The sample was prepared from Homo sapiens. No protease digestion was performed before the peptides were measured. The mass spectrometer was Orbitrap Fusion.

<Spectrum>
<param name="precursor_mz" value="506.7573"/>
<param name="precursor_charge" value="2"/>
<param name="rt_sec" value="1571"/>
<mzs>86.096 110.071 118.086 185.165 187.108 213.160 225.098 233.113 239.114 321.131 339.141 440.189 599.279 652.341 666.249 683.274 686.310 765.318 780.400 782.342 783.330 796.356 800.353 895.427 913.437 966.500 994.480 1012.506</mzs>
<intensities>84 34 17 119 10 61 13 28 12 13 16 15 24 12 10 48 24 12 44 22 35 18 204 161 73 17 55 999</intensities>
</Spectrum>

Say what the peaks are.
imm. L/I = 86.096; imm. H = 110.071; y1 = 118.086; a2 = 185.165; b2 = 213.160; int SH = 225.098; y2 = 233.113; int HT = 239.114; int NSH-18 = 321.131; int NSH = 339.141; int NSHT = 440.189; y5 = 599.279; b6 = 652.341; y6 = 686.310; b7 = 780.400; y7-18 = 782.342; y7-17 = 783.330; y7 = 800.353; b8 = 895.427; y8 = 913.437; parent = 1012.506

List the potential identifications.
VLNSHTQDV
Confidence: very high, 99%